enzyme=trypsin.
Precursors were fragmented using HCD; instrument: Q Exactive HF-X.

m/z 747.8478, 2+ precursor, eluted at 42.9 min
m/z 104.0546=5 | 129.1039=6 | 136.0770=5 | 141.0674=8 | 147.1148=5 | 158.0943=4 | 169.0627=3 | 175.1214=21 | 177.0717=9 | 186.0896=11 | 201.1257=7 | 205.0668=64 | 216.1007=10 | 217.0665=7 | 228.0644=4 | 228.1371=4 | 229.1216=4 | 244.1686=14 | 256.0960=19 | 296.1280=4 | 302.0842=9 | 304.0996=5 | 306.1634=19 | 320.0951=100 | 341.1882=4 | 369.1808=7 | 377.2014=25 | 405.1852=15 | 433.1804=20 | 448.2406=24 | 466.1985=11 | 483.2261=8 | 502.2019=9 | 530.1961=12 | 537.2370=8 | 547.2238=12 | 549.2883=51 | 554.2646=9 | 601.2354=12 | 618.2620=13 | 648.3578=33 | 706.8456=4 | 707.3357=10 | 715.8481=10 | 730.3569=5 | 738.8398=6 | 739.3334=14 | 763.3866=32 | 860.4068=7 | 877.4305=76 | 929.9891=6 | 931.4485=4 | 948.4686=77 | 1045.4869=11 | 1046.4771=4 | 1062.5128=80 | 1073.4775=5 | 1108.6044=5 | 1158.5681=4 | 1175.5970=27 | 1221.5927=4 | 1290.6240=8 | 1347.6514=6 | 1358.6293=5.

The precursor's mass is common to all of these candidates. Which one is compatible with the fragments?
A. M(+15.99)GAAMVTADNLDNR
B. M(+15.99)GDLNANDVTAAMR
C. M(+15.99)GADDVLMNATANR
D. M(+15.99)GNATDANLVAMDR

Which one? B, M(+15.99)GDLNANDVTAAMR. The b and y ions that match come to 4 for A, 18 for B, 4 for C and 4 for D.

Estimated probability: 0.99
Peaks accounted for: 104.05: imm(M) | 141.07: b2-64 | 158.09: y1-17 | 175.12: y1 | 177.07: a2 | 186.09: int. NA | 201.13: int. VT | 205.07: b2 | 228.14: int. LN | 229.12: int. DL | 256.10: b3-64 | 302.08: b3-18 | 306.16: y2 | 320.10: b3 | 369.18: b4-64 | 377.20: y3 | 405.19: a4 | 433.18: b4 | 448.24: y4 | 483.23: b5-64 | 530.20: b5-17 | 547.22: b5 | 549.29: y5 | 554.26: b6-64 | 601.24: b6-17 | 618.26: b6 | 648.36: y6 | 715.85: parent-64^2 | 738.84: parent-18^2 | 739.33: parent-17^2 | 763.39: y7 | 860.41: y8-17 | 877.43: y8 | 931.45: y9-17 | 948.47: y9 | 1045.49: y10-17 | 1062.51: y10 | 1158.57: y11-17 | 1175.60: y11 | 1290.62: y12 | 1347.65: y13